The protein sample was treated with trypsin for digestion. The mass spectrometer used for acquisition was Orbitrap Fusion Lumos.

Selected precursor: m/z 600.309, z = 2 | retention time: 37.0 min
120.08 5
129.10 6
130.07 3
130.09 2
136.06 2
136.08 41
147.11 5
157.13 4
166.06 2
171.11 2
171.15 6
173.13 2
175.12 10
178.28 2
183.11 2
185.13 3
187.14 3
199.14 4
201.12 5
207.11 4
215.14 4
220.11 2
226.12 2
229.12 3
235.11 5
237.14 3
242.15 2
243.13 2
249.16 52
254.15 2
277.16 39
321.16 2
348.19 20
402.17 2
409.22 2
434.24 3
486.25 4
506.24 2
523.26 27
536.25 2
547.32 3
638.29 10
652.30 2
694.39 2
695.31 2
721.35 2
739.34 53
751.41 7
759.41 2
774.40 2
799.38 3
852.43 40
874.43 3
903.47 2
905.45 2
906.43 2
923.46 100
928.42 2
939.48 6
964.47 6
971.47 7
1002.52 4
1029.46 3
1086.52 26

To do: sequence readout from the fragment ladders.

The precursor m/z of 600.309 at charge 2+ translates to a neutral mass of 1198.603 Da.

Beginning at water plus a proton (19.018), read the y ions from the C-terminus:
y1 175.12: +156.10 = R
y3 409.22: +234.10 = a gap that may be A + Y, or F + S, or H + P (this step gives no order)
y4 523.26: +114.04 = N
y5 638.29: +115.03 = D
y6 739.34: +101.05 = T
y7 852.43: +113.09 = L/I
y8 923.46: +71.03 = A
y9 1086.52: +163.06 = Y
Taking the last y ion from MH+ leaves 113.09 = L/I

For the b series, read from the N-terminus and start from a proton (1.007):
b2 277.16: +276.15 = a gap that may be L/I + Y (this step gives no order)
b3 348.19: +71.03 = A

So far the sequence reads LYALTDN[234.10]R, with masses in place of the unread parts. Read L as L or I.

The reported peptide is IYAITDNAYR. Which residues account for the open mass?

AY weighs 234.100, for the gap of 234.10.
Whole peptide: calculated 1198.598 Da, measured 1198.603.

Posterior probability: 99%
Fragment matches:
ion	m/z
y1	175.12
y3	409.22
y4	523.26
y5	638.29
y6	739.34
y7	852.43
y8	923.46
y9	1086.52
b2	277.16
b3	348.19
y2-NH3	321.16
y4-NH3	506.24
y8-H2O	905.45
y8-NH3	906.43
a2	249.16
int(AI-CO)	157.13
int(AI)	185.13
int(IT-CO)	187.14
int(YA-CO)	207.11
int(IT)	215.14
int(YA)	235.11
Imm-Y	136.08